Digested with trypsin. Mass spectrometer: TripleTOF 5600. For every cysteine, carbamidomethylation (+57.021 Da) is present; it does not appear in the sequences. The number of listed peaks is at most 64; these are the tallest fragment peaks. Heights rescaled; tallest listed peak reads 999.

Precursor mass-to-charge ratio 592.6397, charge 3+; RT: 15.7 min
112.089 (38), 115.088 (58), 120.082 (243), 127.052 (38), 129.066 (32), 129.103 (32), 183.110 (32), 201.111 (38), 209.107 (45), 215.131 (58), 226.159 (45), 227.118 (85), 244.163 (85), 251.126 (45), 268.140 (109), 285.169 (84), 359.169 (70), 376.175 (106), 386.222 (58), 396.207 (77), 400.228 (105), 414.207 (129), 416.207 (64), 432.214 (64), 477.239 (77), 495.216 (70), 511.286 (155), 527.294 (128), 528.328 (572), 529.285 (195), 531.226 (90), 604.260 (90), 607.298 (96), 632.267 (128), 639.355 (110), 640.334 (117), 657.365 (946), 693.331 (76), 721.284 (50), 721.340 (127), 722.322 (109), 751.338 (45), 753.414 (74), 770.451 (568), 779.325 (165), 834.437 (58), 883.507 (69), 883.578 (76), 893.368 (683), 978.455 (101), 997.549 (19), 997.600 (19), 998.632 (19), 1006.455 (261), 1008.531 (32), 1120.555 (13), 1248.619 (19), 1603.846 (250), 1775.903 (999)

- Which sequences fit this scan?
  GDSRDTFNLLEQRPK - almost certain, 99%

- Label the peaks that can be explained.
  m/z 244.163: y2
m/z 528.328: y4
m/z 657.365: y5
m/z 770.451: y6
m/z 1603.846: y13
m/z 531.226: b5
m/z 632.267: b6
m/z 779.325: b7
m/z 893.368: b8
m/z 1006.455: b9
m/z 129.103: y1-H2O
m/z 639.355: y5-H2O
m/z 640.334: y5-NH3
m/z 753.414: y6-NH3
m/z 495.216: b9-NH3++
m/z 751.338: a7
m/z 978.455: a9
m/z 1775.903: p
m/z 414.207: int. EQR
m/z 527.294: int. LEQR
m/z 120.082: F immonium

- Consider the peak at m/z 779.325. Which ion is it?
  The ion b7 gives the peak at m/z 779.325; it corresponds to the first 7 residues (GDSRDTF), charge 1+.